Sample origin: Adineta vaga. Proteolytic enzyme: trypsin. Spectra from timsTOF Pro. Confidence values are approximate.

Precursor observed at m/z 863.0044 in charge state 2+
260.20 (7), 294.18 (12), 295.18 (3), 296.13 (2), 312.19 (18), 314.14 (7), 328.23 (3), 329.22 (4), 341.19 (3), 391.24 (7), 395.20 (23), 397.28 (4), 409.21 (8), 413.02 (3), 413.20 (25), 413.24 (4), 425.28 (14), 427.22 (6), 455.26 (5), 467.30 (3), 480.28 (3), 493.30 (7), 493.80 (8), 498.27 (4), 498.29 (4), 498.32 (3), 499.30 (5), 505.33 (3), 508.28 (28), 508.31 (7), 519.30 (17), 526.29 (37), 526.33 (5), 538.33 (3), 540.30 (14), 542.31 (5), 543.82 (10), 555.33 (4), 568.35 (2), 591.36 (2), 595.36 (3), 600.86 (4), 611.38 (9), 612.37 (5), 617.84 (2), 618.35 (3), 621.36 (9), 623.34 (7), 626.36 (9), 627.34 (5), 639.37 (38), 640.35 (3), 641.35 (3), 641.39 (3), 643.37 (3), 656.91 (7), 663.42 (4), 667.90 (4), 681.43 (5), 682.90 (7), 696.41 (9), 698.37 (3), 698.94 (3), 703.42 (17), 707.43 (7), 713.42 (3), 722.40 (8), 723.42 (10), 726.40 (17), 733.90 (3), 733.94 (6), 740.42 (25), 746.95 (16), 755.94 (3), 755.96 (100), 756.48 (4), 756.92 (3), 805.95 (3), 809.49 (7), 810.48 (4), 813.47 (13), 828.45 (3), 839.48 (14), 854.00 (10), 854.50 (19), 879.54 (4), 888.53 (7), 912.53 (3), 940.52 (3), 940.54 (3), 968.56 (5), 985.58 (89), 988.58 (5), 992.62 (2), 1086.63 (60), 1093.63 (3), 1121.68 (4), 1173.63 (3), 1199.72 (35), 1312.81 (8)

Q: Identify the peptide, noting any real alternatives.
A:
#1 VDPTILTPK(+57.02)AIQMLK	90%

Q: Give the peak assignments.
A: 260.20 -> y2; 294.18 -> int. PTI-H2O; 312.19 -> int. PTI; 328.23 -> int. TIL; 391.24 -> y3; 395.20 -> b4-H2O; 413.20 -> b4; 425.28 -> int. PTIL; 427.22 -> int. DPTI; 455.26 -> int. TPK(+57.02)A; 467.30 -> int. PK(+57.02)AI; 493.30 -> y8++; 493.80 -> y8++ M+1; 498.29 -> a5; 508.28 -> b5-H2O; 519.30 -> y4; 526.29 -> b5; 526.33 -> int. PTILT; 543.82 -> y9++; 591.36 -> y10-H2O++; 595.36 -> int. PK(+57.02)AIQ; 611.38 -> a6; 621.36 -> b6-H2O; 639.37 -> b6; 656.91 -> y11++; 667.90 -> b12++; 703.42 -> y6; 707.43 -> y12++; 722.40 -> b7-H2O; 726.40 -> int. PK(+57.02)AIQM; 740.42 -> b7; 746.95 -> y13-H2O++; 755.96 -> y13++; 813.47 -> y14++; 854.00 -> prec-H2O++; 854.50 -> prec-NH3++; 888.53 -> y7; 968.56 -> y8-NH3; 985.58 -> y8; 1086.63 -> y9; 1093.63 -> b10; 1199.72 -> y10; 1312.81 -> y11